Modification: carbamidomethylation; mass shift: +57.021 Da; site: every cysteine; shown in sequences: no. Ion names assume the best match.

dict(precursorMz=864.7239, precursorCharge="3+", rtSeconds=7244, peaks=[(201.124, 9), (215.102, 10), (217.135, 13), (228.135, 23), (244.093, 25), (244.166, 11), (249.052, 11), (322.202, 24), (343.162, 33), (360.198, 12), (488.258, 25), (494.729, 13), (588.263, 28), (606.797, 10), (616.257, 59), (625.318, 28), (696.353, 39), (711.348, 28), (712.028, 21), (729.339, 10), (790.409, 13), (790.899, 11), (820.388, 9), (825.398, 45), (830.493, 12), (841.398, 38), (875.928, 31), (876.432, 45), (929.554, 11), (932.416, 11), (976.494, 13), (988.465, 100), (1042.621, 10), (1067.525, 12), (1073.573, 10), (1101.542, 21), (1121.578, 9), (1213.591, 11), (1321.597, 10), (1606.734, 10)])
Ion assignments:
- int. DQ, 244.093
- y_3+, 360.198
- y_4+, 488.258
- y_8++, 494.729
- a_4+, 588.263
- y_10-NH3++, 606.797
- b_4+, 616.257
- y_5+, 625.318
- y_6+, 696.353
- b_5+, 729.339
- y_7+, 825.398
- y_16++, 932.416
- y_8+, 988.465
- y_9+, 1101.542
Top hit: (+42.01)-CLHYLGEFGEDQIYEAHQQGR
Probability correct: 0.90
Elemental formula: C113H162N32O37S | Monoisotopic mass: 2591.1499 Da | Precursor error: -0.0 ppm | Bonds covered: 9 of 20 | Taxon: Homo sapiens | Neutral mass: 2591.150 Da

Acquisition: Organism(s): Homo sapiens. Conditions of this sample: material: colon mucosa biopsy; clinical group: rheumatoid arthritis, gastrointestinal healthy; method: label-free LC-MS/MS, Q Exactive Plus, positive DDA. Frag. method: HCD.